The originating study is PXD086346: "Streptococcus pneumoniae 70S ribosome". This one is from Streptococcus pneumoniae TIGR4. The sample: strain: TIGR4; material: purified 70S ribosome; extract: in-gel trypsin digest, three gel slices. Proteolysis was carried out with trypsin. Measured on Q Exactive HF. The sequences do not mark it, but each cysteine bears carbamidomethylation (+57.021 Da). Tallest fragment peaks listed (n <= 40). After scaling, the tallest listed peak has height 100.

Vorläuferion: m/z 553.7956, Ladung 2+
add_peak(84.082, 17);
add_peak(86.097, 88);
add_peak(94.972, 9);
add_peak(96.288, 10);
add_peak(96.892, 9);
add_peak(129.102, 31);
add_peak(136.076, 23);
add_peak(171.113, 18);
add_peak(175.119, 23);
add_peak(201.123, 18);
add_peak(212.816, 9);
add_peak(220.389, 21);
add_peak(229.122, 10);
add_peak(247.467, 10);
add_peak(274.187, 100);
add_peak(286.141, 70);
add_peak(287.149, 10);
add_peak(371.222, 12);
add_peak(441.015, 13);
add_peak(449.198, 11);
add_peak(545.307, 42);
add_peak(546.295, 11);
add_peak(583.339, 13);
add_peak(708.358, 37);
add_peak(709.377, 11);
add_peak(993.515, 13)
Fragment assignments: [(175.12, "y1"), (274.19, "y2"), (545.31, "y5"), (708.36, "y6"), (993.52, "y9"), (171.11, "b2"), (286.14, "b3"), (86.10, "imm. L/I"), (136.08, "imm. Y")]
Potential peptides:
1. LGDLYGVDVR (high)
PTMs: none | Chemical formula: C49H79N13O16 | Calculated mass: 1105.5768 Da | Mass error: -0.1 ppm | Explained intensity: 65% | Backbone bonds with an ion: 7 of 9 | Organism: Streptococcus pneumoniae | Order taken from the database: G6-D8